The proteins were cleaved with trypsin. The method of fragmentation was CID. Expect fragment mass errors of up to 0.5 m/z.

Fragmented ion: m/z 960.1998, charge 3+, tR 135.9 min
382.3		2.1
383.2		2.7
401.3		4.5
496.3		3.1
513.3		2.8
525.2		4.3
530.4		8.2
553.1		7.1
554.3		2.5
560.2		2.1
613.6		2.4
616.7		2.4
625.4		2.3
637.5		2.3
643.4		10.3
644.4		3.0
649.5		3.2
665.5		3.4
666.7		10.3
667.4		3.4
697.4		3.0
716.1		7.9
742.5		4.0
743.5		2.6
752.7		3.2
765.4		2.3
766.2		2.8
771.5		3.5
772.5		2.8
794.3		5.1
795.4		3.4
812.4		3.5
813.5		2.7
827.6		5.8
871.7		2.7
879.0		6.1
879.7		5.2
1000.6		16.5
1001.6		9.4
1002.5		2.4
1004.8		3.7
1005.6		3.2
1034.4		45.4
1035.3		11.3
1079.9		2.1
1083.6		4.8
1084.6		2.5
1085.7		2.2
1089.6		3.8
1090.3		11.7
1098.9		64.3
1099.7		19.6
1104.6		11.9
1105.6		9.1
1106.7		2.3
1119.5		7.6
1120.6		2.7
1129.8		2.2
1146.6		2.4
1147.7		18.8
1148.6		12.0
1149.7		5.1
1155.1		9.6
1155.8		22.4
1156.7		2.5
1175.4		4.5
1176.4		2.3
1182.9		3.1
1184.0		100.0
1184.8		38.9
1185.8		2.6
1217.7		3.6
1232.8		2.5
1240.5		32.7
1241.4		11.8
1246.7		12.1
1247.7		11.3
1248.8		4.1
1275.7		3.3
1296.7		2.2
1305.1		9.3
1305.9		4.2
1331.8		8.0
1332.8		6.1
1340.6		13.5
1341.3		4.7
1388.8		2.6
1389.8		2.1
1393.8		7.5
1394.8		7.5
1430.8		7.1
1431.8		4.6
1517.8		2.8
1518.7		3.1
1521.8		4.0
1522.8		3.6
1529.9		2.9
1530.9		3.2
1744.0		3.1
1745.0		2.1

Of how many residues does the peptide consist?
Residues: 26.

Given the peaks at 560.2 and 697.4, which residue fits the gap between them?
The interval measures 137.2 and matches histidine (H), residue mass 137.1.

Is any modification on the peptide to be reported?
No reportable modification.

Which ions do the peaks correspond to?
560.2 -> y5; 697.4 -> y6 +H; 1104.6 -> y9 +YPF; 1217.7 -> y10 +L; 871.7 -> y15 2+; 1034.4 -> y18 2+ +PID; 1098.9 -> y19 2+ +E; 1155.1 -> y20 2+ +I; 1184.0 -> y21 2+ +G; 1240.5 -> y22 2+ +L; 1305.1 -> y23 2+ +E; 1340.6 -> y24 2+ +A; 513.3 -> b5; 812.4 -> b8 +GIE; 382.3 -> b4-H2O; 496.3 -> b5-NH3; 666.7 -> y11 2+ or b13-H2O 2+; 1105.6 -> y9 isotope

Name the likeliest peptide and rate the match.
QAAELGIEPIDLVVVNLYPFHATLQK, probability 99%

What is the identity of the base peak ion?
The peak at m/z 1184.0 is the ion y21 2+, which here means the last 21 residues (GIEPIDLVVVNLYPFHATLQK), charge 2+.

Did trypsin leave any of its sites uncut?
No.

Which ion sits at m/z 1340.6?
The ion at m/z 1340.6 is y24 2+, corresponding to the last 24 residues (AELGIEPIDLVVVNLYPFHATLQK), charge 2+.